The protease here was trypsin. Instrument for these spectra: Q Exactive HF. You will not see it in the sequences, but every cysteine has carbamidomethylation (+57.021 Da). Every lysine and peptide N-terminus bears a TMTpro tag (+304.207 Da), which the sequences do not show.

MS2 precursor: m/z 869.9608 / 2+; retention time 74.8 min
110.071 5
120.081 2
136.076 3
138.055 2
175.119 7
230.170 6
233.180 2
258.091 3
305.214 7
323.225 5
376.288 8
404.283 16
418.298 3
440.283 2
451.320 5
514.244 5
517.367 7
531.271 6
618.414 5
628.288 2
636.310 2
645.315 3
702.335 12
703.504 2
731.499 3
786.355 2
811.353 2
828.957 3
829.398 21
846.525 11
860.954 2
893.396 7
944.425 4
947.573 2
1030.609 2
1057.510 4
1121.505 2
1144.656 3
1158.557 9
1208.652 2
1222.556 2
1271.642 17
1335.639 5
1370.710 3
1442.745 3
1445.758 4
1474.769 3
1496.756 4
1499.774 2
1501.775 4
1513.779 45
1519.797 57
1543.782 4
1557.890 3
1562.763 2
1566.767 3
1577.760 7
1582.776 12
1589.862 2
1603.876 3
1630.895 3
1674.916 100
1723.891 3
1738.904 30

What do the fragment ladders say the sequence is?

In neutral form, the 2+ precursor at m/z 869.9608 has a mass of 1737.907 Da.

Starting from water plus a proton (19.018), the y series reads from the C-terminus:
y1 175.119: +156.101 = R
y ion 531.271: +356.152 = an open gap
y ion 645.315: +114.044 = N
y ion 893.396: +248.081 = maybe M(+15.99) + T; order not shown
y ion 1121.505: +228.109 = maybe D + L/I, or E + V, or M + P; order not shown
y ion 1222.556: +101.051 = T
y ion 1335.639: +113.083 = L/I
Spacing between the final y ion and MH+: 403.28 = V with the terminal +304.21

b series (read from the N-terminus; start 1.007, a proton):
b1 404.283: +403.276 = V with the terminal +304.21
b2 517.367: +113.084 = L/I
b3 618.414: +101.047 = T
b4 731.499: +113.085 = L/I
b5 846.525: +115.026 = D
b6 947.573: +101.048 = T
b8 1208.652: +261.079 = maybe C(+57.02) + T, or M(+15.99) + N; order not shown

Across the two ladders, b 947.573 to the complement of y 645.315: 147.03 = M(+15.99)

The steps fix VLTLDTM[Oxidation]N[gap 356.152]R, where a mass stands for residues that they leave open. Any L could be I.

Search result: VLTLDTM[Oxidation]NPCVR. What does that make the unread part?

PC[Carbamidomethyl]V accounts for the 356.152 gap (calc. 356.152).
Calculated mass 1737.908 Da; observed 1737.907 Da.

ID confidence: firm
Fragment ions:
* 175.119 = y1
* 305.214 = whole tag
* 376.288 = a1
* 404.283 = b1
* 514.244 = y4-NH3
* 517.367 = b2
* 531.271 = y4
* 618.414 = b3
* 628.288 = y5-NH3
* 645.315 = y5
* 703.504 = a4
* 731.499 = b4
* 829.398 = y7-CH4SO
* 846.525 = b5
* 860.954 = prec-H2O^2+
* 893.396 = y7
* 944.425 = y8-CH4SO
* 947.573 = b6
* 1030.609 = b7-CH4SO
* 1057.510 = y9-CH4SO
* 1121.505 = y9
* 1144.656 = b8-CH4SO
* 1158.557 = y10-CH4SO
* 1208.652 = b8
* 1222.556 = y10
* 1271.642 = y11-CH4SO
* 1335.639 = y11
* 1738.904 = prec